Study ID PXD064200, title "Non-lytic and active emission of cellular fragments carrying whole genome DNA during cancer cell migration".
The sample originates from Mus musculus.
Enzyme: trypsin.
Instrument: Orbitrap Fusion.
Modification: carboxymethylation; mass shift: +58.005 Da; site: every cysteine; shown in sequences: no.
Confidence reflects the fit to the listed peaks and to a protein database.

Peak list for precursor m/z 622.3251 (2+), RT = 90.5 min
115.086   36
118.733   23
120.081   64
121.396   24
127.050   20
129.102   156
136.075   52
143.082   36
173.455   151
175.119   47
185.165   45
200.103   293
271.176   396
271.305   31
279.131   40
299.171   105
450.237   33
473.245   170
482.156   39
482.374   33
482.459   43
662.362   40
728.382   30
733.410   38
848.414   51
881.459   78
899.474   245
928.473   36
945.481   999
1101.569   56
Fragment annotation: 115.086 (a2), 143.082 (b2), 175.119 (y1), 200.103 (b3), 271.176 (a4), 299.171 (b4), 473.245 (y8²⁺), 662.362 (y5), 945.481 (y8), 1101.569 (y10)
Possible identities:
- AAGVPS(+27.99)ASITWR (probable, 90%)
Modified residues: formylation on S6
Chemical formula: C55H86N16O17
Monoisotopic mass: 1242.6357 Da
Error: -0.0 ppm
Share of listed intensity explained: 64%
Bond coverage: 5 of 11
Protein match: Basement membrane-specific heparan sulfate proteoglycan core protein (Hspg2, Q05793)
Protein positions: 1978-1989
Taxon: Mus musculus
Measured neutral mass: 1242.636 Da
Order not fixed by the main ion series: P5-A7, S8-W11